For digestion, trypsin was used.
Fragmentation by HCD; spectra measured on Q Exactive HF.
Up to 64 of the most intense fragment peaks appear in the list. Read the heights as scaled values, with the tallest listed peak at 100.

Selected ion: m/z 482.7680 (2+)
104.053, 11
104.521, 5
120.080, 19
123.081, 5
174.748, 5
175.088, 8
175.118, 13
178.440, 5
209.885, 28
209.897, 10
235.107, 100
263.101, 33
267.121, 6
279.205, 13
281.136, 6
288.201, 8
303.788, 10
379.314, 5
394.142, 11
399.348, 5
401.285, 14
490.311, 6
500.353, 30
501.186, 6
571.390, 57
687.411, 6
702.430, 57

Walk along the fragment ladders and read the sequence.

For precursor m/z 482.7680 and charge 2+: neutral mass 963.521 Da.

Stepping through the y ions from the C-terminus, beginning from water plus a proton (19.018):
y1 175.118: +156.100 = R
y2 288.201: +113.083 = L/I
y3 401.285: +113.084 = L/I
y4 500.353: +99.068 = V
y5 571.390: +71.037 = A
y6 702.430: +131.040 = M
Remainder from the last y ion to MH+: 262.10 = possibly D + F, or M + M

b series from the N-terminal end, starting value H+ (1.007):
b2 263.101: +262.094 = possibly D + F, or M + M
b3 394.142: +131.041 = M

From these steps alone: [gap 262.094]MAVLLR. Mass does not tell L from I, so L stands for either.

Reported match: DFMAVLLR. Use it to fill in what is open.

262.094: DF, 262.095 by calculation
The whole peptide comes to 963.521 Da, against 963.521 measured.

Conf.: firm
Labelled peaks:
175.118 → y1
288.201 → y2
401.285 → y3
500.353 → y4
571.390 → y5
702.430 → y6
263.101 → b2
394.142 → b3
235.107 → a2
104.053 → Imm-M
120.080 → Imm-F